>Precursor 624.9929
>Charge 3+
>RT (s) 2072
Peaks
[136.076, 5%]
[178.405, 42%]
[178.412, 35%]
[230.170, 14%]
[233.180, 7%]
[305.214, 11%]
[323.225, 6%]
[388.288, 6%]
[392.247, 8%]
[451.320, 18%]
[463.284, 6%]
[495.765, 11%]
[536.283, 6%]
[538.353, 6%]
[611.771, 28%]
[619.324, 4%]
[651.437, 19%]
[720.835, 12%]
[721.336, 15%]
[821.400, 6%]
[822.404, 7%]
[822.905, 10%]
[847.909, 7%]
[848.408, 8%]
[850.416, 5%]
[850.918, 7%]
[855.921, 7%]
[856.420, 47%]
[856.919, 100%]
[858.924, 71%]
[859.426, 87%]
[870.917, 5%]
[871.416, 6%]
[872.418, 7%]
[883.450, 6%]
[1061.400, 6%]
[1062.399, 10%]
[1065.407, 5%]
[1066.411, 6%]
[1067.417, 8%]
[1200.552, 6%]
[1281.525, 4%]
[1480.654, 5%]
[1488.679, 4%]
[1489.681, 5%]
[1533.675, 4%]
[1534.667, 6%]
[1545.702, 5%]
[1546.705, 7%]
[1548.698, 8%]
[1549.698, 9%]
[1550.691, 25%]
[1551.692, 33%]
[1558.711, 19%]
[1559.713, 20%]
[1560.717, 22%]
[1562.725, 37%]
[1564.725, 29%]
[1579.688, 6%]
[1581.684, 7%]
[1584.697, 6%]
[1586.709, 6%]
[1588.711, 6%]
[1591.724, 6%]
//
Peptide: (tmtpro)-SAYQEAMDISK(tmtpro) plus a sodium ion in place of a proton (+21.982 Da), site not determined [40%]
Precursor neutral mass: 1871.957 Da
Labelled peaks: 136.076 [imm(Y)]; 305.214 [tag ion]; 392.247 [b1]; 451.320 [y1]; 463.284 [b2]; 495.765 [y6^2]; 538.353 [y2]; 619.324 [parent-17^3]; 651.437 [y3]; 883.450 [b5]

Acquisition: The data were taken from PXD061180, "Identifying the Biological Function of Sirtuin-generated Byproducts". The sample was prepared from Homo sapiens. The sample: strain: HCT116; material: cell lysate; extract: soluble fraction after 48-58 °C heat gradient; multiplexed treatments: water control, O-acetyl-ADP-ribose, ADP-ribose, nicotinamide, NAD, AMP (1 mM each). The protein sample was treated with trypsin for digestion. The instrument in this experiment was Orbitrap Fusion Lumos; ions were fragmented by HCD.